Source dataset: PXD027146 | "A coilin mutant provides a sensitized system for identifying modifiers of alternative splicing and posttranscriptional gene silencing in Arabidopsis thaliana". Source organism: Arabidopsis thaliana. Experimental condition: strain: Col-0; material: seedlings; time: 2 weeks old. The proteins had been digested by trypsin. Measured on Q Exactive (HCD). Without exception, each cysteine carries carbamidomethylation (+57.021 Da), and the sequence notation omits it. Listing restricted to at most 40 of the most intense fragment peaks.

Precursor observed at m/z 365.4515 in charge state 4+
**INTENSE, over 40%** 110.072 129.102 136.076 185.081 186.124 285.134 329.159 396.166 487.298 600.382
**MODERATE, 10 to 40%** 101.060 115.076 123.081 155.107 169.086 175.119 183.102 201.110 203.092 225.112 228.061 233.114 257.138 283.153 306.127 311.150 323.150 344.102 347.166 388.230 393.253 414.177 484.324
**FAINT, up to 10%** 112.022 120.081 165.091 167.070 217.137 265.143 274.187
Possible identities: {"HFEPYGKIVNVR": 0.99}
Formula: C68H103N19O17; Monoisotopic mass: 1457.7779 Da; Precursor error: -0.7 ppm; Matched intensity: 49%; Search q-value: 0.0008; Precursor neutral mass: 1457.777 Da
Explained peaks: 136.08 (Imm-Y); 600.38 (y5); 285.13 (b2); 487.30 (y4); 396.17 (b3-H2O); 110.07 (Imm-H); 186.12 (internal GK); 414.18 (b3); 175.12 (y1); 393.25 (y7 2+); 388.23 (y3); 257.14 (a2); 274.19 (y2); 120.08 (Imm-F)